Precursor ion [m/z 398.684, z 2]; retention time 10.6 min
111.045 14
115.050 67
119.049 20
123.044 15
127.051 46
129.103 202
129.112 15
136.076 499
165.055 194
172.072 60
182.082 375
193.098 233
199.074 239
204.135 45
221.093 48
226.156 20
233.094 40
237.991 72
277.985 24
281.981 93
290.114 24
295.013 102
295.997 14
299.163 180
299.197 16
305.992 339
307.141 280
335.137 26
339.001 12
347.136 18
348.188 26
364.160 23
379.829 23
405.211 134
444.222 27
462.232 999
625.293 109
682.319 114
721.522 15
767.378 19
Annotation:
- 204.135: y2
- 348.188: y4
- 405.211: y5
- 462.232: y6
- 625.293: y7
- 682.319: y8
- 115.050: b2
- 172.072: b3
- 335.137: b4
- 129.103: y1-H2O
- 444.222: y6-H2O
- 307.141: a4
- 193.098: internal-GY-CO
- 221.093: internal-GY
- 136.076: imm(Y)
Assignment: GGGYGGGSGK
Conf.: 0.99
Not ruled out: -
Mods: none
Elemental formula: C32H49N11O13
Calculated mass: 795.3511 Da
Share of listed intensity explained: 59%
Protein: Keratin, type I cytoskeletal 9 (KRT9, P35527)
Taxon: Homo sapiens

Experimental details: Organism: Homo sapiens. Precursors were fragmented using HCD.